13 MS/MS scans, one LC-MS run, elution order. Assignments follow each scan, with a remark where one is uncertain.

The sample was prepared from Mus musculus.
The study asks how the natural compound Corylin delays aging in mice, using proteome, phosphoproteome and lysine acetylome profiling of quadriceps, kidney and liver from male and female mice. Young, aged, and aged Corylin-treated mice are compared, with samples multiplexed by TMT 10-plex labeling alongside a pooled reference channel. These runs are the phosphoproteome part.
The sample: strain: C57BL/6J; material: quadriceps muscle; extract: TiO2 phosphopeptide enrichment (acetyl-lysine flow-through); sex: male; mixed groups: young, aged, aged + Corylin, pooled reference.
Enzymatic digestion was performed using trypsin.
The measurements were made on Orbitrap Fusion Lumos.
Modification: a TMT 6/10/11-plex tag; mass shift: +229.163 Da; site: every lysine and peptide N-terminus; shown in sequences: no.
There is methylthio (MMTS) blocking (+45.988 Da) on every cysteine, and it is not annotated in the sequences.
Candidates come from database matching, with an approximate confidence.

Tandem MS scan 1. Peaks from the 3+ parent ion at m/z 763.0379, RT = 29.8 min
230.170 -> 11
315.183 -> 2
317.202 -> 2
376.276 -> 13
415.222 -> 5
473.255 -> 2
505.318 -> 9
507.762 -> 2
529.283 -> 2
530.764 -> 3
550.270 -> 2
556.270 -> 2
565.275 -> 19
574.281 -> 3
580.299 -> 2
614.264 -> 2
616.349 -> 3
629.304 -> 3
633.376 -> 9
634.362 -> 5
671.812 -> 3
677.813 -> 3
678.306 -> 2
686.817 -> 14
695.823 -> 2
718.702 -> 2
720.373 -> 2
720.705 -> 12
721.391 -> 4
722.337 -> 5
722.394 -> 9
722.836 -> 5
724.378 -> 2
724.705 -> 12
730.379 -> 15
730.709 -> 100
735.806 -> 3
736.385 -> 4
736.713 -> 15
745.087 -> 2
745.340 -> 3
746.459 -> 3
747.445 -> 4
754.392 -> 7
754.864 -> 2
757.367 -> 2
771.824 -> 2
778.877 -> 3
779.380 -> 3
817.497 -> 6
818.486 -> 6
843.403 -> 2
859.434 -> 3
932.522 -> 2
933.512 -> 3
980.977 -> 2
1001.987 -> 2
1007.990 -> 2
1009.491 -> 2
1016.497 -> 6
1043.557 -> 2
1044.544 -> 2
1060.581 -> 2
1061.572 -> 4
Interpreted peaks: 376.28 [y1 +K], 505.32 [y2 +E], 633.38 [y3 +Q], 746.46 [y4 +I], 817.50 [y5 +A], 932.52 [y6 +D], 1060.58 [y7 +Q], 317.20 [b1 +S], 614.26 [b9^2], 735.81 [b11^2 +QD], 616.35 [y3-NH3], 1043.56 [y7-NH3], 473.26 [b3-H3PO4], 315.18 [b4-H3PO4^2], 415.22 [b6-H3PO4^2], 507.76 [b8-H3PO4^2], 565.28 [b9-H3PO4^2], 629.30 [b10-H3PO4^2], 686.82 [b11-H3PO4^2], 722.34 [b12-H3PO4^2], 778.88 [b13-H3PO4^2], 730.38 [prec-H3PO4^3], 757.37 [prec-NH3^3], 230.17 [whole tag], 722.84 [b12-H3PO4^2 13C], 779.38 [b13-H3PO4^2 13C]
Top hit: SSS(ph)RAEANDQDAIQEK
Confidence: 0.50
Alternatives: SS(ph)SRAEANDQDAIQEK (0.45); S(ph)SSRAEANDQDAIQEK (0.05)
Too few site-determining ions to place the modification firmly.
Protein: Myotilin (Myot, Q9JIF9)

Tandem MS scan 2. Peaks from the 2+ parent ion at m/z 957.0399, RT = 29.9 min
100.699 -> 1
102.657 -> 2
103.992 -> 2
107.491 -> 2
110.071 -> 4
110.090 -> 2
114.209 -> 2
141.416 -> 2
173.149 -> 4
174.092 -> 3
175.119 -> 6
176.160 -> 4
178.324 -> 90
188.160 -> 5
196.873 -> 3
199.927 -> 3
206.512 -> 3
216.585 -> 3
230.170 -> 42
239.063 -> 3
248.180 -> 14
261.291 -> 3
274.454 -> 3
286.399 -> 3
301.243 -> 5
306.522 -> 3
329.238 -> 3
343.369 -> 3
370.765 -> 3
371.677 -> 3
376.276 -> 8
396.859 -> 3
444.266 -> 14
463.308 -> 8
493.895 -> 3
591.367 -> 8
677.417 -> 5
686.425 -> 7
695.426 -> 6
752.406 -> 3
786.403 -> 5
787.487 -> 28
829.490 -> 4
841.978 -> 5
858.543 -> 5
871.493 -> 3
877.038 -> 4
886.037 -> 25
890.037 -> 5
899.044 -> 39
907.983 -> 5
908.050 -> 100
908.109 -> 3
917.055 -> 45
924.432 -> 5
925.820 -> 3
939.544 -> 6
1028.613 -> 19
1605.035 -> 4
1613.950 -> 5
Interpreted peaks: 376.28 [y1 +K], 463.31 [y2 +S], 591.37 [y3 +Q], 787.49 [y5 +PV], 329.24 [b1 +V], 444.27 [b2 +D], 858.54 [b4 +GK], 686.43 [y9-H3PO4^2], 1028.61 [b6-H3PO4], 301.24 [a1], 908.05 [prec-H3PO4^2], 230.17 [whole tag]
Top hit: VDGKTS(ph)PVQSK
Confidence: 0.90
Alternatives: VDGKT(ph)SPVQSK (0.10)
Too few site-determining ions to place the modification firmly.
Molecular formula: C72[13C]12H145N17[15N]3O27P
Intensity explained: 40%
Protein: Growth arrest-specific protein 2 (Gas2, P11862)
Order not fixed by the main ion series: G3-K4, T5-S6, P7-V8

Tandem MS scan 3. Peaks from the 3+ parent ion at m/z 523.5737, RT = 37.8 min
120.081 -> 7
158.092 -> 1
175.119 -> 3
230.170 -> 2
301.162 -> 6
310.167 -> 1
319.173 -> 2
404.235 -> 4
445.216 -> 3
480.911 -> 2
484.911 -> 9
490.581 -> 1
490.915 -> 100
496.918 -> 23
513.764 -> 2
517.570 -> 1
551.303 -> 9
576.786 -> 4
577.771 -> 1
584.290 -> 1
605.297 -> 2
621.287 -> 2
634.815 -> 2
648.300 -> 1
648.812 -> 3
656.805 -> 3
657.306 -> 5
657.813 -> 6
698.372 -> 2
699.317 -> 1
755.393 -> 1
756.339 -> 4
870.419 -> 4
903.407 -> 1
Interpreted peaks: 175.12 [y1 +R], 319.17 [y3 +GS], 404.24 [b2 +SS], 551.30 [b3 +F], 698.37 [b4 +F], 755.39 [b5 +G], 870.42 [b6 +D], 513.76 [b7^2 +R], 158.09 [y1-NH3], 301.16 [y3-H2O], 445.22 [y5-H3PO4], 577.77 [y11-H3PO4^2], 576.79 [b9-H3PO4^2], 605.30 [b10-H3PO4^2], 648.81 [b11-H3PO4^2], 490.92 [prec-H3PO4^3], 517.57 [prec-H2O^3], 120.08 [immonium F], 230.17 [whole tag]
Top hit: SSFFGDRGS(ph)GSR
Confidence: 0.99
Alternatives: none
Molecular formula: C60[13C]4H99N19[15N]O24P
Intensity explained: 71%
Protein: ATP-dependent RNA helicase DDX3X (Ddx3x, Q62167)
Order not fixed by the main ion series: S1-S2, G8-S9, G10-S11

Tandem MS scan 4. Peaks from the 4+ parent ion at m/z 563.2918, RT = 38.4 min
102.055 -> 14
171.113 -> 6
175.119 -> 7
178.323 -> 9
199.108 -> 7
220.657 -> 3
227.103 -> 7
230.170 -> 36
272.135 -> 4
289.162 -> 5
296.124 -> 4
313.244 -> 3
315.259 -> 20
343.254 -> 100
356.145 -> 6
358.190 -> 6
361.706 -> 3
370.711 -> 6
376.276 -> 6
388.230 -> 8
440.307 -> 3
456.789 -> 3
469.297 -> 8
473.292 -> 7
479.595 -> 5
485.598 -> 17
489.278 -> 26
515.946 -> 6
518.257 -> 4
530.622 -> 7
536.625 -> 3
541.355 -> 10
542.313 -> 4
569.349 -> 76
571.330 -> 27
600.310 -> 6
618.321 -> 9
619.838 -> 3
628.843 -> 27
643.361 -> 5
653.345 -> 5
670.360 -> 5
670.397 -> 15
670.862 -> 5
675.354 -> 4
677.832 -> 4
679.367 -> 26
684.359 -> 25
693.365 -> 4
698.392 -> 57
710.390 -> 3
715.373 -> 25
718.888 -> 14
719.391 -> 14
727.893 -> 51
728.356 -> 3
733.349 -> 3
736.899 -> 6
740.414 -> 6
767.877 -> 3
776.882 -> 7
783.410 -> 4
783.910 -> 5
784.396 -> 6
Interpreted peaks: 175.12 [y1 +R], 289.16 [y2 +N], 388.23 [y3 +V], 489.28 [y4 +T], 618.32 [y5 +E], 715.37 [y6 +P], 358.19 [y6^2], 677.83 [y9^2 +DKS(ph)], 728.36 [y10^2 +T], 776.88 [y11^2 +P], 518.26 [y11^3], 343.25 [b1 +I], 440.31 [b2 +P], 569.35 [b3 +E], 698.39 [b4 +E], 272.14 [y2-NH3], 600.31 [y5-H2O], 784.40 [y7-H3PO4], 571.33 [y8-H3PO4^2], 628.84 [y9-H3PO4^2], 679.37 [y10-H3PO4^2], 727.89 [y11-H3PO4^2], 767.88 [y11-H2O^2], 315.26 [a1], 541.36 [a3], 670.40 [a4], 171.11 [PT-CO internal], 199.11 [PT internal], 227.10 [PE internal], 356.15 [PEE internal], 473.29 [DK internal], 102.06 [immonium E], 230.17 [whole tag]
Top hit: IPEEPTDKS(ph)PETVNR
Confidence: 0.99
Alternatives: none
Molecular formula: C88[13C]8H159N22[15N]2O35P
Intensity explained: 76%
Protein: Muscular LMNA-interacting protein (Mlip, Q5FW52)
Order not fixed by the main ion series: D7-S9

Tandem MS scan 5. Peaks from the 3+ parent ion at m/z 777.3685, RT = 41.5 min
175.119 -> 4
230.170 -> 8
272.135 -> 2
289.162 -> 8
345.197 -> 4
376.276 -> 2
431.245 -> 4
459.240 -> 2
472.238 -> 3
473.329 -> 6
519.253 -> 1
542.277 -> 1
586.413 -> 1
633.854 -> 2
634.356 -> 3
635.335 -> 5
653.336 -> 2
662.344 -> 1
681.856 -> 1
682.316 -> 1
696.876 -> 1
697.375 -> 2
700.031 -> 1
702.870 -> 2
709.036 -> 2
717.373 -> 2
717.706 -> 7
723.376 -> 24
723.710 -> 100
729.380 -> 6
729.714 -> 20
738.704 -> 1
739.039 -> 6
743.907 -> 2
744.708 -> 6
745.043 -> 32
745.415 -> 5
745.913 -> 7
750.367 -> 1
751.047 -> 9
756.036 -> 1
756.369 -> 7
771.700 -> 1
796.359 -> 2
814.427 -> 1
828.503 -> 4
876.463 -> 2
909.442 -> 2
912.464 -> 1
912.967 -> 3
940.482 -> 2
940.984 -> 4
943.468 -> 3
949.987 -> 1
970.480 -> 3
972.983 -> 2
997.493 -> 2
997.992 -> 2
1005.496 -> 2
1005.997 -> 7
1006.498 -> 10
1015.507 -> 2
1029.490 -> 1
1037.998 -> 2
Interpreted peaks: 175.12 [y1 +R], 289.16 [y2 +N], 519.25 [y4 +TE], 682.32 [y5 +Y], 796.36 [y6 +N], 909.44 [y7 +I], 633.85 [y8^2 +K], 345.20 [b1 +D], 459.24 [b2 +N], 272.14 [y2-NH3], 696.88 [y10-H3PO4^2], 542.28 [b3-CH4SO], 662.34 [b8-H3PO4^2], 431.25 [a2], 744.71 [prec-H3PO4^3], 756.04 [prec-CH4SO^3], 771.70 [prec-NH3^3], 230.17 [whole tag], 634.36 [y8^2 13C], 697.38 [y10-H3PO4^2 13C]
Top hit: DNM(ox)FSGS(ph)KINYTENR
Confidence: 0.75
Alternatives: DNM(ox)FS(ph)GSKINYTENR (0.10)
Too few site-determining ions to place the modification firmly.

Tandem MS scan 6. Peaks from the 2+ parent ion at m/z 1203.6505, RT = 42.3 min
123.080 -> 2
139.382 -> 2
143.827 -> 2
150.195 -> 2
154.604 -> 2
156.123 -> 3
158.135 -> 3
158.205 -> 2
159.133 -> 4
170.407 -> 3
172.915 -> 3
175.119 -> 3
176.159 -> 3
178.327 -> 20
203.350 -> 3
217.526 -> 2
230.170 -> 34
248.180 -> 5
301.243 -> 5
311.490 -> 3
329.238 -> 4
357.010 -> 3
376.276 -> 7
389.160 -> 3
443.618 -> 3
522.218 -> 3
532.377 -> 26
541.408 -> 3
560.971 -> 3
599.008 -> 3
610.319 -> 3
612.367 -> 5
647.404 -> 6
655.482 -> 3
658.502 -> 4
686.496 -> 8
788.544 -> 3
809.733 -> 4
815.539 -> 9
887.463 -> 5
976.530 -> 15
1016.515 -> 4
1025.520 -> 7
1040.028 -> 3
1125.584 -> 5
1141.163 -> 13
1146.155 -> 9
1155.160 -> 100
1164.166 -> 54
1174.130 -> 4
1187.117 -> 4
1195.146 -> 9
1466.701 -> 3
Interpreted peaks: 376.28 [y1 +K], 532.38 [y2 +R], 647.40 [y3 +D], 329.24 [b1 +V], 686.50 [b2 +K], 815.54 [b3 +E], 301.24 [a1], 658.50 [a2], 230.17 [whole tag]
Top hit: VKELTY(ph)QTEEDRK
Confidence: 0.75
Alternatives: VKELT(ph)YQTEEDRK (0.10); VKELTYQT(ph)EEDRK (0.10)
Too few site-determining ions to place the modification firmly.

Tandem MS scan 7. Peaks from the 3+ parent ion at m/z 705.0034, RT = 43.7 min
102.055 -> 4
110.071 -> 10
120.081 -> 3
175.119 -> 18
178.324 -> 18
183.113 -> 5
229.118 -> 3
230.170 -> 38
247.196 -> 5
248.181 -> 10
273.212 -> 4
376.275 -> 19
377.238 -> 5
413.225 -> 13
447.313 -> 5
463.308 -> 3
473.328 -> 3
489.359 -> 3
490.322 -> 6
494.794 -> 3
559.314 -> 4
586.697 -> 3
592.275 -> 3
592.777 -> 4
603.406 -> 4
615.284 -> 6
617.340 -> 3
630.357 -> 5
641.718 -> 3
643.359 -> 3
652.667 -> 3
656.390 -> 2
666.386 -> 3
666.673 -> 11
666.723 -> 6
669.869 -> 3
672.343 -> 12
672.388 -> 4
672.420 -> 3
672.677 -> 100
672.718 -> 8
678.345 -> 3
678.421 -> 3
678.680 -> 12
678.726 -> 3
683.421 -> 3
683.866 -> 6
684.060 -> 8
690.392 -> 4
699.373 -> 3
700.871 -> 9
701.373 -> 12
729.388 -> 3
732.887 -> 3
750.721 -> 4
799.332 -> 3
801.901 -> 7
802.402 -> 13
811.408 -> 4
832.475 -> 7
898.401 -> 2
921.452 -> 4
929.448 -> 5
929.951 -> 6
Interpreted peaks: 175.12 [y1 +R], 413.23 [y3 +TH], 615.28 [y5 +SD], 377.24 [b1 +F], 490.32 [b2 +I], 603.41 [b3 +I], 832.48 [b5 +ND], 494.79 [b6^2 +R], 559.31 [b7^2 +E], 799.33 [y7-H3PO4], 898.40 [y8-H3PO4], 592.28 [y10-H3PO4^2], 643.36 [b9-H3PO4^2], 700.87 [b10-H3PO4^2], 801.90 [b12-H3PO4^2], 672.34 [prec-H3PO4^3], 102.06 [immonium E], 110.07 [immonium H], 120.08 [immonium F], 230.17 [whole tag], 592.78 [y10-H3PO4^2 13C], 701.37 [b10-H3PO4^2 13C]
Top hit: FIINDREVS(ph)DSDTHR
Confidence: 0.99
Alternatives: none
Molecular formula: C83[13C]4H139N25[15N]O33P
Intensity explained: 36%
Protein: Myomesin 2 (Myom2, Q14BI5)
Order not fixed by the main ion series: N4-D5, V8-D10, S11-D12, T13-H14

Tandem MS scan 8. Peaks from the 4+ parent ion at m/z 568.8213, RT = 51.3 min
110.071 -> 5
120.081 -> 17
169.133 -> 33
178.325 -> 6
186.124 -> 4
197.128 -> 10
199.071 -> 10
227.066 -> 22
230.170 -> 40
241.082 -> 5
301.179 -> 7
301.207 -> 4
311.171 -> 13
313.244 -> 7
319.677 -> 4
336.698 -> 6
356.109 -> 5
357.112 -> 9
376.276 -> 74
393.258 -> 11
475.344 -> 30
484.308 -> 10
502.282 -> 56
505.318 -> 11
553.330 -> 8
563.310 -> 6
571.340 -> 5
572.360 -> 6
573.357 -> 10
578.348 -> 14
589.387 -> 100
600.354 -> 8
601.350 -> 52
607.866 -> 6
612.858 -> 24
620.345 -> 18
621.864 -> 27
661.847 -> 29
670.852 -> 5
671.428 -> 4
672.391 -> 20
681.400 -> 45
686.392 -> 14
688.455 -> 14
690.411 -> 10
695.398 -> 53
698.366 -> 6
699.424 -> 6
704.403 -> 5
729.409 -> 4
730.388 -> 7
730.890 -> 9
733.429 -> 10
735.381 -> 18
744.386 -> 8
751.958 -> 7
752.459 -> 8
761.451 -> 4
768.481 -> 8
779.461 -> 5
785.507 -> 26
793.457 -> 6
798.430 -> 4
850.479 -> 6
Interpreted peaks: 376.28 [y1 +K], 475.34 [y2 +V], 589.39 [y3 +N], 688.46 [y4 +V], 785.51 [y5 +P], 393.26 [y5^2], 301.21 [b1 +A], 502.28 [b3 +SN], 601.35 [b4 +V], 672.39 [b5 +A], 729.41 [b6 +G], 670.85 [b9^2 +S(ph)KS], 744.39 [b10^2 +F], 572.36 [y3-NH3], 671.43 [y4-NH3], 768.48 [y5-NH3], 751.96 [y10-H3PO4^2], 798.43 [b7-H3PO4], 578.35 [b8-H3PO4^2], 621.86 [b9-H3PO4^2], 661.85 [b9-H2O^2], 695.40 [b10-H3PO4^2], 735.38 [b10-H2O^2], 793.46 [b12-H3PO4^2], 850.48 [b13-H3PO4^2], 573.36 [a4], 169.13 [PV-CO internal], 197.13 [PV internal], 311.17 [PVN internal], 120.08 [immonium F], 230.17 [whole tag], 752.46 [y10-H3PO4^2 13C]
Top hit: ASNVAGS(ph)KSFPVNVK
Confidence: 0.90
Alternatives: ASNVAGSKS(ph)FPVNVK (0.10)
Too few site-determining ions to place the modification firmly.
Molecular formula: C90[13C]12H170N22[15N]3O30P
Intensity explained: 70%
Protein: Titin (Ttn, A2ASS6)
Order not fixed by the main ion series: S2-N3, S7-S9

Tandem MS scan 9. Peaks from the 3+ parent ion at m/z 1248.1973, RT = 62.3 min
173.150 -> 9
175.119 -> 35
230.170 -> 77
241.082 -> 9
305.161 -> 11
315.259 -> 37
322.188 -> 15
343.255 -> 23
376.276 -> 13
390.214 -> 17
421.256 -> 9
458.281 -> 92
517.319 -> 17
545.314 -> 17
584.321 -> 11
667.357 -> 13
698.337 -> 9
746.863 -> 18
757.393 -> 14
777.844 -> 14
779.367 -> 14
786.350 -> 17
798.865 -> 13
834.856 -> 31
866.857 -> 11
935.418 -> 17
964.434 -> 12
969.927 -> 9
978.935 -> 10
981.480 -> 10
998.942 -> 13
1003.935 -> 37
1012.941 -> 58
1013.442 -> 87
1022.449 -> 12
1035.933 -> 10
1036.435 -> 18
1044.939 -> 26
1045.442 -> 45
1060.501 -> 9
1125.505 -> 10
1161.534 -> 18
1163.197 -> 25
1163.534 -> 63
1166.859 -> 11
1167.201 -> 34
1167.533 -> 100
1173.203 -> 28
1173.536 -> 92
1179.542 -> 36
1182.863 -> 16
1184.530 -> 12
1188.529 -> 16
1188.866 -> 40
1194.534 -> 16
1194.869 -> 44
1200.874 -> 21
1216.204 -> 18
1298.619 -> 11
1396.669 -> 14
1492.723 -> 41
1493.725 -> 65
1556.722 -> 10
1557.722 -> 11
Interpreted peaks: 175.12 [y1 +R], 322.19 [y2 +F], 421.26 [y3 +V], 584.32 [y4 +Y], 1556.72 [y13], 343.26 [b1 +L], 458.28 [b2 +D], 545.31 [b3 +S], 305.16 [y2-NH3], 667.36 [y5-CH4SO], 981.48 [y8-CH4SO], 1298.62 [y11-CH4SO], 1492.72 [y13-CH4SO], 757.39 [b5-CH4SO], 1044.94 [b17-H3PO4^2], 315.26 [a1], 517.32 [a3], 230.17 [whole tag], 1045.44 [b17-H3PO4^2 13C], 1493.73 [y13-CH4SO 13C], 1557.72 [y13 13C]
Top hit: LDSM(ox)ES(ph)SETSCRDLSSSPPGPYGQEM(ox)YVFR
Confidence: 0.30
Alternatives: LDSM(ox)ESSETSCRDLSSS(ph)PPGPYGQEM(ox)YVFR (0.25); LDSM(ox)ESS(ph)ETSCRDLSSSPPGPYGQEM(ox)YVFR (0.10); LDSM(ox)ESSETSCRDLS(ph)SSPPGPYGQEM(ox)YVFR (0.05)
Too few site-determining ions to place the modification firmly.

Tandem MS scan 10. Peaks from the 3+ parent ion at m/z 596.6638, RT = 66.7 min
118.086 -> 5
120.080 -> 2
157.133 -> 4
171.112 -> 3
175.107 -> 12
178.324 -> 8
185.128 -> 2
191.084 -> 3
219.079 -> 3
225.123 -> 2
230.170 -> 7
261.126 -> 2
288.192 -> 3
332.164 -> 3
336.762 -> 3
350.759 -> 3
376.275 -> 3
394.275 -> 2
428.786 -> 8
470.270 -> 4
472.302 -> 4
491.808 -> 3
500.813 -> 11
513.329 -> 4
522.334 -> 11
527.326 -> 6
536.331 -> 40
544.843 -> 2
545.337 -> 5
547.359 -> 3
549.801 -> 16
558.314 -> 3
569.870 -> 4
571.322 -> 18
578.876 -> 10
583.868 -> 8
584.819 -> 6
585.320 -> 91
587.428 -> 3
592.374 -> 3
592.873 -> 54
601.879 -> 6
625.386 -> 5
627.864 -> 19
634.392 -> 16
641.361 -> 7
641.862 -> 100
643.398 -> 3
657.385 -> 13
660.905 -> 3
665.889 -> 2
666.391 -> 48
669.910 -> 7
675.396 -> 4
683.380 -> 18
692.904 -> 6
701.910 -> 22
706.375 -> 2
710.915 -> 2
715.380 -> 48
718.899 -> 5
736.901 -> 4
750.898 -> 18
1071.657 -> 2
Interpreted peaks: 118.09 [y1 +V], 175.11 [y2 +G], 288.19 [y3 +L], 587.43 [b1 +K], 350.76 [b2^2 +I], 394.28 [b3^2 +S], 549.80 [b6^2 +S(ph)SG], 585.32 [b7^2 +A], 641.86 [b8^2 +L], 715.38 [b9^2 +M(ox)], 750.90 [b10^2 +A], 428.79 [b4-H3PO4^2], 472.30 [b5-H3PO4^2], 500.81 [b6-H3PO4^2], 1071.66 [b7-H3PO4], 536.33 [b7-H3PO4^2], 592.87 [b8-H3PO4^2], 666.39 [b9-H3PO4^2], 706.38 [b9-H2O^2], 701.91 [b10-H3PO4^2], 157.13 [AL-CO internal], 171.11 [LG internal], 185.13 [AL internal], 191.08 [M(ox)A-CO internal], 219.08 [M(ox)A internal], 261.13 [LM(ox) internal], 332.16 [ALM(ox) internal], 230.17 [whole tag]
Top hit: KISS(ph)SGALM(ox)ALGV
Confidence: 0.80
Alternatives: KIS(ph)SSGALM(ox)ALGV (0.10)
Too few site-determining ions to place the modification firmly.
Protein: Myosin light chain kinase 2, skeletal/cardiac muscle (Mylk2, Q8VCR8)

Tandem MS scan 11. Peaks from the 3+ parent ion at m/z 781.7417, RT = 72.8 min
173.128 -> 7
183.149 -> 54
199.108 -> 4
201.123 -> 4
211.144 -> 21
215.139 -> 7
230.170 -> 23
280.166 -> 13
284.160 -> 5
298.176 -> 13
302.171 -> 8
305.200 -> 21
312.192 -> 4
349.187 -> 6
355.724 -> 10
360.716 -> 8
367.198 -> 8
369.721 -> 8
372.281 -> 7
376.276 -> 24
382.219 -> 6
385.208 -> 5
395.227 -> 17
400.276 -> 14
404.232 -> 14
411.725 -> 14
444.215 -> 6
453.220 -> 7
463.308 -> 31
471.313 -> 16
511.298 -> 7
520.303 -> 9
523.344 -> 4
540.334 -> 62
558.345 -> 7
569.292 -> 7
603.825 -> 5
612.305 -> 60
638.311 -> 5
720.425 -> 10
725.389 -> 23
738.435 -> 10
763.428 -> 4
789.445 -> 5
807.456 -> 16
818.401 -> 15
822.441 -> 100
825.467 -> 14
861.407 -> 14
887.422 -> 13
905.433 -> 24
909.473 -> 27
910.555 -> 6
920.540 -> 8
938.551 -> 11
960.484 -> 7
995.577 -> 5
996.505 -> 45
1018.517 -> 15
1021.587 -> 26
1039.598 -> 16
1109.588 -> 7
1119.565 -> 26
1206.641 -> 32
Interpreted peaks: 376.28 [y1 +K], 463.31 [y2 +S], 612.31 [y3 +C], 725.39 [y4 +L], 822.44 [y5 +P], 411.73 [y5^2], 909.47 [y6 +S], 996.51 [y7 +S], 1109.59 [y8 +I], 1206.64 [y9 +P], 603.83 [y9^2], 400.28 [b2 +GL], 471.31 [b3 +A], 638.31 [b4 +S(ph)], 540.33 [b4-H3PO4], 738.44 [b6-H3PO4], 818.40 [b6-H2O], 825.47 [b7-H3PO4], 905.43 [b7-H2O], 938.55 [b8-H3PO4], 1018.52 [b8-H2O], 1039.60 [b9-H3PO4], 1119.57 [b9-H2O], 372.28 [a2], 173.13 [SI-CO internal], 183.15 [PI-CO internal], 199.11 [PT internal], 201.12 [SI internal], 211.14 [PI internal], 215.14 [IT internal], 280.17 [PIS-H2O internal], 284.16 [TSI-H2O internal], 298.18 [PIS internal], 302.17 [TSI internal], 312.19 [ITP internal], 385.21 [PISS internal], 230.17 [whole tag]
Top hit: GLAS(ph)PTSITPISSPLCSK
Confidence: 0.99
Alternatives: none
Molecular formula: C93[13C]8H174N21[15N]2O33PS2
Intensity explained: 75%
Protein: Supervillin (Svil, Q8K4L3)
Order not fixed by the main ion series: G1-L2, P5-T9

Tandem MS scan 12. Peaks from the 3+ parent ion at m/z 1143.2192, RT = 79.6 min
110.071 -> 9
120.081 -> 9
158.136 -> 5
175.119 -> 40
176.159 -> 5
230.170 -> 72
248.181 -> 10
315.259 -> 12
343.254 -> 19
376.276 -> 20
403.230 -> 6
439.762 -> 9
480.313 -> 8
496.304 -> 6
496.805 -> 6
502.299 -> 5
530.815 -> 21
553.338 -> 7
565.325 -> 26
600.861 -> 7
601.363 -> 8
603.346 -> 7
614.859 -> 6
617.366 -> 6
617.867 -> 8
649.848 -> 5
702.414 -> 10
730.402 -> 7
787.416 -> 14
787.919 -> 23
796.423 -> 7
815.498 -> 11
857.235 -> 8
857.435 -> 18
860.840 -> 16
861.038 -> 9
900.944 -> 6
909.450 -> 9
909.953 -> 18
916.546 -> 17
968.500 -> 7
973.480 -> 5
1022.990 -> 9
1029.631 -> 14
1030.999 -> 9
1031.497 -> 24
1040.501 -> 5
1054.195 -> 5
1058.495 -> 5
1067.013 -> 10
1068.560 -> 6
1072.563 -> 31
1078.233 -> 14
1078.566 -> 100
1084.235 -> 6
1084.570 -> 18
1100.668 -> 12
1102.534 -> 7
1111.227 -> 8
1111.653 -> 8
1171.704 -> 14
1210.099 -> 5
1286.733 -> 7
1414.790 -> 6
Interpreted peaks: 175.12 [y1 +R], 403.23 [y3 +LD], 502.30 [y4 +V], 603.35 [y5 +T], 702.41 [y6 +V], 815.50 [y7 +I], 916.55 [y8 +T], 1029.63 [y9 +L], 1100.67 [y10 +A], 1171.70 [y11 +A], 1286.73 [y12 +D], 1414.79 [y13 +Q], 343.25 [b1 +I], 480.31 [b2 +H], 439.76 [b5^2 +QNR], 496.30 [b6^2 +L], 530.82 [b7-H3PO4^2], 315.26 [a1], 110.07 [immonium H], 230.17 [whole tag], 496.81 [b6^2 13C]
Top hit: IHQNRLS(ph)SVT(ph)EDEDQDAALTIVTVLDR
Confidence: 0.50
Alternatives: IHQNRLS(ph)S(ph)VTEDEDQDAALTIVTVLDR (0.50)
Too few site-determining ions to place the modification firmly.
Protein: Caveolae-associated protein 4 (Cavin4, A2AMM0)

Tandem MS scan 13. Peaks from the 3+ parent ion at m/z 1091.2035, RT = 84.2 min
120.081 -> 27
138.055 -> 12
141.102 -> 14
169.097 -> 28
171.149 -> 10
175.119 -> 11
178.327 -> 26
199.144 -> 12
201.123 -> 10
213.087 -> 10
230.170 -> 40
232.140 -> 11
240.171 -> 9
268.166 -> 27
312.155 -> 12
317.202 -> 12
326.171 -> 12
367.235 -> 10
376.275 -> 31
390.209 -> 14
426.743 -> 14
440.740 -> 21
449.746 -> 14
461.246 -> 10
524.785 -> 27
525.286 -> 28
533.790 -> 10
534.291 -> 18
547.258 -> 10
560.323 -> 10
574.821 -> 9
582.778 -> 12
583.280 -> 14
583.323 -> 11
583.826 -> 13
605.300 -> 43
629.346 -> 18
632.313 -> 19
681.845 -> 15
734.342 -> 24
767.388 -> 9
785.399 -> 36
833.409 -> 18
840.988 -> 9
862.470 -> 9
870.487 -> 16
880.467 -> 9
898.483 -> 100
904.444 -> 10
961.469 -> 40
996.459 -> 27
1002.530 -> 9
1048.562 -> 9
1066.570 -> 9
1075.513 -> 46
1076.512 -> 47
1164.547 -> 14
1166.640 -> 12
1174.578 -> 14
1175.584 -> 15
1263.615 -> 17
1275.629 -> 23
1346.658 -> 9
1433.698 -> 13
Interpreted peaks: 175.12 [y1 +R], 232.14 [y2 +G], 390.21 [y4 +GT], 461.25 [y5 +A], 605.30 [y7 +GS], 734.34 [y8 +E], 833.41 [y9 +V], 904.44 [y10 +A], 961.47 [y11 +G], 1075.51 [y12 +N], 1174.58 [y13 +V], 1275.63 [y14 +T], 1346.66 [y15 +A], 1433.70 [y16 +S], 317.20 [b1 +S], 629.35 [b4 +PSQ], 996.46 [b7 +S(ph)SL], 1164.55 [b9 +PA], 1263.62 [b10 +V], 785.40 [b6-H3PO4], 898.48 [b7-H3PO4], 1066.57 [b9-H3PO4], 141.10 [PA-CO internal], 169.10 [PA internal], 171.15 [VV-CO internal], 199.14 [VV internal], 201.12 [SL internal], 268.17 [PAV internal], 367.24 [PAVV internal], 120.08 [immonium F], 230.17 [whole tag], 1076.51 [y12 13C], 1175.58 [y13 13C]
Top hit: SPSQS(ph)SLPAVVVETFSATVNGAVEGSAGTGR
Confidence: 0.60
Alternatives: SPSQSS(ph)LPAVVVETFSATVNGAVEGSAGTGR (0.40)
Too few site-determining ions to place the modification firmly.
Protein: Bridging integrator 1 (Bin1, A0A3Q4EBK4)